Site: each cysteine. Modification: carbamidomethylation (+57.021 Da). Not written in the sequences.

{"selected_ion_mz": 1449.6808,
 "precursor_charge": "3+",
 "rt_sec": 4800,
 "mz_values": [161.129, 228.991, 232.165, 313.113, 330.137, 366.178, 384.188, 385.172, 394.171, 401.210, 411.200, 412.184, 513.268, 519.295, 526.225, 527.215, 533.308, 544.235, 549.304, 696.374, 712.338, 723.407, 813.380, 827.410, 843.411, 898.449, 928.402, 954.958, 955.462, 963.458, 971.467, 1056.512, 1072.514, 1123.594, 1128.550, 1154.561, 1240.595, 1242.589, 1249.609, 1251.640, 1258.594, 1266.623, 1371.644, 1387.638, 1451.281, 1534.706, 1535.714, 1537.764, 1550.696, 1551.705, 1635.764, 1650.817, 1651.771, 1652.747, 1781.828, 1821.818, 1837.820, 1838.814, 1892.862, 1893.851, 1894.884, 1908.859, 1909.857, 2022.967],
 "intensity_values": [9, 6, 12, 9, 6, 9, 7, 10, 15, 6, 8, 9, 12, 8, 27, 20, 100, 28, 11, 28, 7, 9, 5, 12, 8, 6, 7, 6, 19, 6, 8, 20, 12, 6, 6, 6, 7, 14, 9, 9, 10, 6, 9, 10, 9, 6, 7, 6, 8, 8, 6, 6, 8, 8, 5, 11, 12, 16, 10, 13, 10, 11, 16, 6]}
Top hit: no peptide assigned
Neutral mass: 4346.021 Da

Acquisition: Conditions of this sample: organism: Metallosphaera javensis; material: whole cells; treatment: none (host monoculture). The peptides result from digestion with trypsin. Acquired on Orbitrap Exploris 480 with HCD.